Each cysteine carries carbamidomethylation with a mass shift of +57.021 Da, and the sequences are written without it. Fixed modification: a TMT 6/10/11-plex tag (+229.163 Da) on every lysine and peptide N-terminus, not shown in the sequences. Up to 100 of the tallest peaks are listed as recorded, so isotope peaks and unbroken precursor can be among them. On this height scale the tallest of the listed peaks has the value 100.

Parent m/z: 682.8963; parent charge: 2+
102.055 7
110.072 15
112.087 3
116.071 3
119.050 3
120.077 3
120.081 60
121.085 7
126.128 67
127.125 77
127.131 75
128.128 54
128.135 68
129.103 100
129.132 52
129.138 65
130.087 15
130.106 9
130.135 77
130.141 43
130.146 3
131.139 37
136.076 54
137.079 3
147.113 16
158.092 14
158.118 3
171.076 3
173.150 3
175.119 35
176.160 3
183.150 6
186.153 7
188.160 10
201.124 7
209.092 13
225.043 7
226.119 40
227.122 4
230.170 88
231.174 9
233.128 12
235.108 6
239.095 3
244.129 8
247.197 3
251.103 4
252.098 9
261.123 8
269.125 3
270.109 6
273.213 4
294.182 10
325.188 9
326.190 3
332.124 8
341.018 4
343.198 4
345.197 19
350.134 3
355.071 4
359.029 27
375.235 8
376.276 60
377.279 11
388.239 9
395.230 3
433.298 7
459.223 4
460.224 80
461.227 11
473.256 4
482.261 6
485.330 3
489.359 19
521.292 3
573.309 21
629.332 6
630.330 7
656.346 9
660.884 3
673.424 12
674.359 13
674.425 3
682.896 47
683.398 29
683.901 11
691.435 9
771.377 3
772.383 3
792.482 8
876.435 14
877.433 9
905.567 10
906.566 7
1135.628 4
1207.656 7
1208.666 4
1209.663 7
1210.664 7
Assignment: DDLTW(+15.99)LK
Probability correct: 0.90
Modifications: oxidation on W5; Calculated monoisotopic mass: 1363.7753 Da; Error: +2.0 ppm; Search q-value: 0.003; Source protein: Nebulin (Neb, A0A571BF58); Neutral mass: 1363.778 Da; Stretches of unproven order: none
Assignments: 376.28 (y(1)) | 489.36 (y(2)) | 691.44 (y(3)) | 792.48 (y(4)) | 905.57 (y(5)) | 345.20 (b(1)) | 460.22 (b(2)) | 573.31 (b(3)) | 674.36 (b(4)) | 876.44 (b(5)) | 673.42 (y(3)-H2O) | 656.35 (b(4)-H2O) | 682.90 (precursor 2+) | 230.17 (whole tag) | 126.13 (reporter ion) | 127.13 (reporter ion) | 127.13 (reporter ion) | 128.13 (reporter ion) | 128.14 (reporter ion) | 129.13 (reporter ion) | 129.14 (reporter ion) | 130.14 (reporter ion) | 130.14 (reporter ion) | 130.15 (reporter ion) | 131.14 (reporter ion) | 231.17 (whole tag 13C) | 377.28 (y(1) 13C) | 461.23 (b(2) 13C) | 674.43 (y(3)-H2O 13C) | 683.40 (precursor 2+ 13C) | 683.90 (precursor 2+ 13C2) | 877.43 (b(5) 13C) | 906.57 (y(5) 13C)

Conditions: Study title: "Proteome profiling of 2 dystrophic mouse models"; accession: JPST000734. The analysed material came from Mus musculus. Sample conditions: strain: C57BL/6 background; material: tibialis anterior muscle; health: mixed: healthy and Duchenne muscular dystrophy models; time: 80 weeks of age; multiplexed genotypes: wild type, mdx, mdx52 (3 mice each); fraction: IEF fraction 22. The digesting enzyme was trypsin. Acquired on Q Exactive with HCD.